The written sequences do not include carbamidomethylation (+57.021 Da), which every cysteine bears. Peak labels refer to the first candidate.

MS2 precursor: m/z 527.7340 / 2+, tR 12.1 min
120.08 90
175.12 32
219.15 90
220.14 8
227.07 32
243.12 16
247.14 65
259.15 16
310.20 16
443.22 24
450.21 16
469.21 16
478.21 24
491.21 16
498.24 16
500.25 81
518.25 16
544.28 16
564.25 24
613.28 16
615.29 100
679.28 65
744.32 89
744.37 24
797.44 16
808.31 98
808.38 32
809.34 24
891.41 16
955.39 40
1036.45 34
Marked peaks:
y1+: 175.12
y3+: 450.21
y5+: 564.25
y6+: 679.28
y7+: 808.31
y8+: 955.39
y8++: 478.21
b2+: 247.14
b4+: 491.21
y6-CH4SO+: 615.29
y7-CH4SO+: 744.32
a2+: 219.15
Top candidate: VFEDGGQM(+15.99)R
Assignment confidence: 99%
Other contenders: none found
Modified residues: oxidation on M8
Molecular formula: C43H67N13O16S
Calculated mass: 1053.4549 Da
Intensity explained: 56%
Cleavages seen: 6 of 8

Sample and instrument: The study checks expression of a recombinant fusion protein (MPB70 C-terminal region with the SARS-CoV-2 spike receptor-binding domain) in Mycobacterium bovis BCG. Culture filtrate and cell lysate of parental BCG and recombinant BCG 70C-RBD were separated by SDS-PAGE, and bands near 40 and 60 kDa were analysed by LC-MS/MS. Conditions of this sample: organism: Mycobacterium bovis BCG; medium: Sauton medium; extract: SDS-PAGE gel band, in-gel trypsin digest. Digestion was done with trypsin. MS/MS acquired on TripleTOF 5600.